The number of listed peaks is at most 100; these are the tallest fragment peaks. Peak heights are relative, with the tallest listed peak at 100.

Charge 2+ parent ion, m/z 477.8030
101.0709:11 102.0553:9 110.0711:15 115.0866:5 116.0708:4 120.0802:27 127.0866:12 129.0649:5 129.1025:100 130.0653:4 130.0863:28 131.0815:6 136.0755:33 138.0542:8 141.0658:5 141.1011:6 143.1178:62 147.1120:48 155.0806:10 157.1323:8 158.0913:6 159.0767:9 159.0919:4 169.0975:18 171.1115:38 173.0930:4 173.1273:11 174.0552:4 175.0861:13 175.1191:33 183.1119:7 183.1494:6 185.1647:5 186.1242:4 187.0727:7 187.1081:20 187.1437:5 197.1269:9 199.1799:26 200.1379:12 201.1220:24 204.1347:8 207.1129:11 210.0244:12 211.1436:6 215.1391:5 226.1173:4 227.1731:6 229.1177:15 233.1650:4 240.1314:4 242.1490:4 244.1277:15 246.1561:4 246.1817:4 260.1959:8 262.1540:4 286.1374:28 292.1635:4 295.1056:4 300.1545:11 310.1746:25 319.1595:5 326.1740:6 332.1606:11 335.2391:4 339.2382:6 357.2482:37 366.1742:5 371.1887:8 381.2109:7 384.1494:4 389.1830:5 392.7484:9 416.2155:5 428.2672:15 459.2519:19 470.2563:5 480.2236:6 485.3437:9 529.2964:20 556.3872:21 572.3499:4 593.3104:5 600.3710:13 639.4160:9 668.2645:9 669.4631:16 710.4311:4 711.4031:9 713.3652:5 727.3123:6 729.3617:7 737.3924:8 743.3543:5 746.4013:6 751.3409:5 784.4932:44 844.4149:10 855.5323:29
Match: VADLAKPLK (confidence 99%)
Theoretical neutral mass: 953.5910 Da; Mass error: +0.5 ppm; Cleavages seen: 8 of 8; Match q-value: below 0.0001
Annotation: 147.1120 y1, 260.1959 y2, 357.2482 y3, 485.3437 y4, 556.3872 y5, 669.4631 y6, 335.2391 y6(2+), 784.4932 y7, 392.7484 y7(2+), 855.5323 y8, 428.2672 y8(2+), 171.1115 b2, 286.1374 b3, 470.2563 b5, 129.1025 y1-H2O, 130.0863 y1-NH3, 339.2382 y3-H2O, 381.2109 b4-H2O, 143.1178 a2, 300.1545 int ADL, 371.1887 int ADLA

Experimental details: The origin of the sample is Arabidopsis thaliana. Sample details: strain: Col-0; material: seedling nuclei; time: 15-day-old seedlings; medium: MS medium with 1% sucrose; extract: nuclear protein extract. The protease used was trypsin. The measurements were made on Q Exactive Plus.